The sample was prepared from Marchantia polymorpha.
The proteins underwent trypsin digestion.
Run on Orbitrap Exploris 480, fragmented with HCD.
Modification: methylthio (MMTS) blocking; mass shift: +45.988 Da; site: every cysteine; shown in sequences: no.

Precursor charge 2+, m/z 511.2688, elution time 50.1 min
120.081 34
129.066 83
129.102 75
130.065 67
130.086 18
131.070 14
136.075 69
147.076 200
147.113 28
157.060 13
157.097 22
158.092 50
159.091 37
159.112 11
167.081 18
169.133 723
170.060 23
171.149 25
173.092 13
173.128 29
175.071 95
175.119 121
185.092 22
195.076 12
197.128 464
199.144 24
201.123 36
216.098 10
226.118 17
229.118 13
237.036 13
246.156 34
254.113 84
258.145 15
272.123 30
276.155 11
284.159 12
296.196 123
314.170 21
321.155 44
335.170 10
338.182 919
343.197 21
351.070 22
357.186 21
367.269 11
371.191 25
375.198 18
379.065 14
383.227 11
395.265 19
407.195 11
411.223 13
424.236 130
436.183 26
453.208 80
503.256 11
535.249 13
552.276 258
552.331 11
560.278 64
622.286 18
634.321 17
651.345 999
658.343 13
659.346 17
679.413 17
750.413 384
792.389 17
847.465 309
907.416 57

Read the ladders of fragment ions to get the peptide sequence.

The uncharged mass of the precursor at m/z 511.2688 (2+) is 1020.523 Da.

We read the y series from the C-terminus, starting from water plus a proton (19.018):
y1 175.119: +156.101 = R
y2 338.182: +163.063 = Y
y3 453.208: +115.026 = D
y4 552.276: +99.068 = V
y5 651.345: +99.069 = V
y6 750.413: +99.068 = V
y7 847.465: +97.052 = P
Step from the final y ion to the whole peptide (MH+): 174.07 = a gap consistent with S + S

Starting from a proton (1.007), the b series reads from the N-terminus:
b2 175.071: +174.064 = a gap consistent with S + S
b3 272.123: +97.052 = P
b4 371.191: +99.068 = V

Together the steps give <174.064>PVVVDYR, with each open stretch written as its mass.

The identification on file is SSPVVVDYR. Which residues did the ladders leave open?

174.064 = SS (calculated 174.064)
Peptide mass: 1020.524 Da (calculated).

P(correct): 0.99
Matched peaks: 651.345: y5, 338.182: y2, 169.133: internal-PV-28, 197.128: internal-PV, 750.413: y6, 847.465: y7, 552.276: y4, 147.076: a2, 424.236: y7(2+), 296.196: internal-PVV, 175.119: y1, 175.071: b2, 254.113: b3-18, 453.208: y3, 136.075: Imm-Y, 158.092: y1-17, 321.155: y2-17, 272.123: b3, 436.183: y3-17, 371.191: b4, 171.149: internal-VV-28, 199.144: internal-VV, 157.097: internal-SP-28, 185.092: internal-SP, 343.197: a4, 314.170: internal-VVD, 395.265: internal-PVVV, 167.081: internal-SP-18, 634.321: y5-17, 535.249: y4-17, 157.060: b2-18, 284.159: internal-SPV, 383.227: internal-SPVV